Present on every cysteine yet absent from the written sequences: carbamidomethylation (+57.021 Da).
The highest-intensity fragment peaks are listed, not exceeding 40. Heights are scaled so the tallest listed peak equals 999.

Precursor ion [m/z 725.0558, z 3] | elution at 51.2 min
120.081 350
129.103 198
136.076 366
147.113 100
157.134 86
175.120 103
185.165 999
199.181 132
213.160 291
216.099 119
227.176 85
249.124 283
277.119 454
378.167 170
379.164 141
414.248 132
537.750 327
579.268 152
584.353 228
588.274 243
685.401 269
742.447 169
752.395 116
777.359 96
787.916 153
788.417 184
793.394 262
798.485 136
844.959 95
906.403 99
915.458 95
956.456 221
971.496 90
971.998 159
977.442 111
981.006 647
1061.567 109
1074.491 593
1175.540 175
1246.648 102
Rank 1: VIGSEIAGSLGQSMTPEQLKK
Estimated probability: 0.90
Mods: none | Mass error: -0.2 ppm | Precursor neutral mass: 2172.146 Da
Peak assignments: y1 at 147.113, y6 at 742.447, y9 at 1061.567, y11 at 1246.648, y14^2 at 752.395, y15^2 at 787.916, y19^2 at 981.006, b2 at 213.160, y1-H2O at 129.103, y19-H2O^2 at 971.998, a2 at 185.165, int AGS at 216.099, y15^2 iso1 at 788.417
Looks chimeric with: VLQGERPMAADNKELGNFQLTGIAPAR, 4+, precursor 724.88. Ions: y1 at 175.120, y4 at 414.248, y6 at 584.353, y7 at 685.401, y8 at 798.485

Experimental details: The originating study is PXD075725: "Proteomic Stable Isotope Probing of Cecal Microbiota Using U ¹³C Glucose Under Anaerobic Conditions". The sample: organism: mouse cecal microbiota; treatment: 100% U-13C glucose labelling; medium: deoxygenated M9 medium with 0.3 g/L sodium thioglycolate; setting: anaerobic incubation. The enzyme used for digestion was trypsin. Acquisition details: instrument Orbitrap Fusion Lumos, fragmentation HCD.